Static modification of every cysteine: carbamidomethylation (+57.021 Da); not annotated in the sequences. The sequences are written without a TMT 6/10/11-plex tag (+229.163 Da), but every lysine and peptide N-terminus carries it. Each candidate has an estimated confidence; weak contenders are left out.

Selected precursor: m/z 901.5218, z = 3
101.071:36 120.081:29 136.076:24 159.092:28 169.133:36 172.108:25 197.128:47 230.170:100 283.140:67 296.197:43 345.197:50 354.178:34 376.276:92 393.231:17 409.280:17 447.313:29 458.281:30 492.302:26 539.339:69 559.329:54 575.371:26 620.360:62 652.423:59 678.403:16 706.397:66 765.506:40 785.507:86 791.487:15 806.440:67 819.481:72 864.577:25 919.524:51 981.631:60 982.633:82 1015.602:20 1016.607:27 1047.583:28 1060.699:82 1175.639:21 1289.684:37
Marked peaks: 376.276 = y1 | 539.339 = y2 | 652.423 = y3 | 765.506 = y4 | 864.577 = y5 | 1060.699 = y7 | 393.231 = b1 | 492.302 = b2 | 620.360 = b3 | 806.440 = b4 | 919.524 = b5 | 1047.583 = b6 | 1175.639 = b7 | 1289.684 = b8 | 169.133 = internal PV-CO | 197.128 = internal PV | 283.140 = internal PGQ | 296.197 = internal PVV | 354.178 = internal PGQA | 409.280 = internal PVVI | 101.071 = imm Q | 136.076 = imm Y | 159.092 = imm W | 230.170 = intact tag
Plausible peptides: {"YVQWIQQNPGQAPVVIIYK": 0.99}
Modified residues: only the fixed ones
Molecular formula: C123[13C]8H202N28[15N]2O31
Explained intensity: 62%
Bonds covered: 14 of 18
Likely interfering peptide: DLTFLPVPIQAK (2+), giving 447.313 = y2 | 458.281 = b2 | 559.329 = b3 | 575.371 = y3 | 706.397 = b4 | 785.507 = y5 | 819.481 = b5 | 981.631 = y7 | 1015.602 = b7

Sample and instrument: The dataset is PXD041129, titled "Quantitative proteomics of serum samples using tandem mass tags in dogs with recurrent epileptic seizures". The sample under study is from Canis lupus. Recorded for this sample: material: serum. The proteins were cleaved with trypsin. Tandem mass spectra were obtained on Q Exactive.